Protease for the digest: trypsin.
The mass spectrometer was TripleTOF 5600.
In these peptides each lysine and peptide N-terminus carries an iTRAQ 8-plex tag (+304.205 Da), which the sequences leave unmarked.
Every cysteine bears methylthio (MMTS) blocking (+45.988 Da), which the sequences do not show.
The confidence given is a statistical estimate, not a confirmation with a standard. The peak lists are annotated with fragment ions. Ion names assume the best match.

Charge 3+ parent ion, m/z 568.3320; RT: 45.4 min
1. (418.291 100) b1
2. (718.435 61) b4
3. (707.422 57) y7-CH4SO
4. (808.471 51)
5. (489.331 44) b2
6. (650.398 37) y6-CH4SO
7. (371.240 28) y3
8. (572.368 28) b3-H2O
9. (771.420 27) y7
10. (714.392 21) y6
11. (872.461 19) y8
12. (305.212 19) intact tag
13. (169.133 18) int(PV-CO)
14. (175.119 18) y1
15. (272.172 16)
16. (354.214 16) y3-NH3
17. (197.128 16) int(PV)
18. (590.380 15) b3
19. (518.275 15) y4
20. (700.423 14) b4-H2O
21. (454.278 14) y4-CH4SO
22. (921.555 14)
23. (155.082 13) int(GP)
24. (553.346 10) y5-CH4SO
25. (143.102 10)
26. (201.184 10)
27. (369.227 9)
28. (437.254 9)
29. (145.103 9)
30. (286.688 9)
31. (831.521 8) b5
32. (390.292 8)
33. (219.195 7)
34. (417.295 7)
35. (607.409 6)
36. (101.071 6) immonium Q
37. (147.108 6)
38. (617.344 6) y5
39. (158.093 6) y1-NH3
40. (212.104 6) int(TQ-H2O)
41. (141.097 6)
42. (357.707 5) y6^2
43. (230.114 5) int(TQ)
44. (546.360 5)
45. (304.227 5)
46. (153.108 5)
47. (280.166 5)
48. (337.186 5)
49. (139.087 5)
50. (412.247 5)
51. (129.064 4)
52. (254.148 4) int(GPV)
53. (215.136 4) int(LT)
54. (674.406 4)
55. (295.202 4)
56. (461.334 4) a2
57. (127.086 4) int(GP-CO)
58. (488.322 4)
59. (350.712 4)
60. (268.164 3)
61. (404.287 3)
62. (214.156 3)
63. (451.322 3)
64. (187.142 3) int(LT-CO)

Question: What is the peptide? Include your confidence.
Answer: LATQLTGPVM(+15.99)PVR (prob. 99%)

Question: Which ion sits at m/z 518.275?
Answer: The annotation at m/z 518.275 is y4, which stands for the last 4 residues (MPVR), charge 1+.

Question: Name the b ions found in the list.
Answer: b1, b2, b3, b4 and b5.

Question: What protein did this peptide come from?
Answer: Large ribosomal subunit protein eL13 (RPL13, P26373), residues 146 to 158.

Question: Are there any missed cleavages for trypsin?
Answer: No missed cleavages.